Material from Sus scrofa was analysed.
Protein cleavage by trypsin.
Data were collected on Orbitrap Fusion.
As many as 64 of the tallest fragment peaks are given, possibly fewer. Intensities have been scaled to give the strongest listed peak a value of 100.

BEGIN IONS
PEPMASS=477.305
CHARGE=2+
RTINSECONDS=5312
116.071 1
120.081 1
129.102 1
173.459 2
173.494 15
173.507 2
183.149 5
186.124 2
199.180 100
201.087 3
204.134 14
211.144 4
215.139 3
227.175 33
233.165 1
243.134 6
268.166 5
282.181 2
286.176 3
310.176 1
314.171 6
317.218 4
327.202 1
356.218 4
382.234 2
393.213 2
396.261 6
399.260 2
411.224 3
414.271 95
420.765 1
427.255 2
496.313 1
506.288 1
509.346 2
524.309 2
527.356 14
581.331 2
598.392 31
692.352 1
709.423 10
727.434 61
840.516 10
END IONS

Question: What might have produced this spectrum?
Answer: LLEALPLGK - 99%

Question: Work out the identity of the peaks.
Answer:
129.102: y1-H2O+
183.149: LP-CO internal
186.124: y2-H2O+
199.180: a2+
201.087: EA internal
204.134: y2+
211.144: LP internal
215.139: LE-CO internal
227.175: b2+
243.134: LE internal
268.166: PLG internal
282.181: ALP internal
314.171: LEA internal
317.218: y3+
356.218: b3+
396.261: y4-H2O+
399.260: a4+
411.224: EALP internal
414.271: y4+
420.765: y8++
427.255: b4+
527.356: y5+
598.392: y6+
709.423: y7-H2O+
727.434: y7+
840.516: y8+